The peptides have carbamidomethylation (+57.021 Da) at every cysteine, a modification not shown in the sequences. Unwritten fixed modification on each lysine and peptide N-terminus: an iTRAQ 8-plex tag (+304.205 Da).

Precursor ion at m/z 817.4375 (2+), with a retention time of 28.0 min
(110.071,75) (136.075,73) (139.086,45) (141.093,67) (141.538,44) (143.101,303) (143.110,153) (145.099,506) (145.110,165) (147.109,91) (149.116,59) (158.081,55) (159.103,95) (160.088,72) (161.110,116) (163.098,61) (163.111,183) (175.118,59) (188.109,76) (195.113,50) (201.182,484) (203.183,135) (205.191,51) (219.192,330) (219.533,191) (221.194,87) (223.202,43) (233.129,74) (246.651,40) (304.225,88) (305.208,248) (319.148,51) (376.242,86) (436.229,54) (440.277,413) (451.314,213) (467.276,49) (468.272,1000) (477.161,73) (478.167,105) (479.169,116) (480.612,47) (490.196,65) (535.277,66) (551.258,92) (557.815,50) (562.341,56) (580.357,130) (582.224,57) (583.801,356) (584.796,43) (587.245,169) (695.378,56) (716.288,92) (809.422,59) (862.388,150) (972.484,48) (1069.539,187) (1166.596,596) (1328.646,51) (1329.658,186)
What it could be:
1. YPPYNDEK (confident)
Elemental formula: C61[13C]14H112N16[15N]2O22; Calculated mass: 1632.8609 Da; Intensity explained: 43%; Cleavages seen: 7 of 7; Protein: Putative fatty aldehyde dehydrogenase-like (C7M84_006537, A0A423TET4); Organism: Penaeus vannamei; Observed mass: 1632.860 Da; Order taken from the database: none
Annotation: 136.075 [Imm-Y], 305.208 [whole tag], 440.277 [a1], 451.314 [y1], 468.272 [b1], 535.277 [y6^2+], 562.341 [y2-18], 580.357 [y2], 583.801 [y7^2+], 587.245 [internal PPYND], 695.378 [y3], 716.288 [internal PPYNDE], 809.422 [y4], 972.484 [y5], 1069.539 [y6], 1166.596 [y7]

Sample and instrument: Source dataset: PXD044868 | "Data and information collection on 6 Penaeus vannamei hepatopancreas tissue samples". Source organism: Penaeus vannamei. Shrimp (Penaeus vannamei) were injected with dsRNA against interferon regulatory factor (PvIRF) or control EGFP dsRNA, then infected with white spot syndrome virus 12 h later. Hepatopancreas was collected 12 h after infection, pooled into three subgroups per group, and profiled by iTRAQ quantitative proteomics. Experimental condition: material: hepatopancreas; treatment: white spot syndrome virus infection; time: 12 h post infection. Protein cleavage by trypsin. Instrument = Q Exactive HF.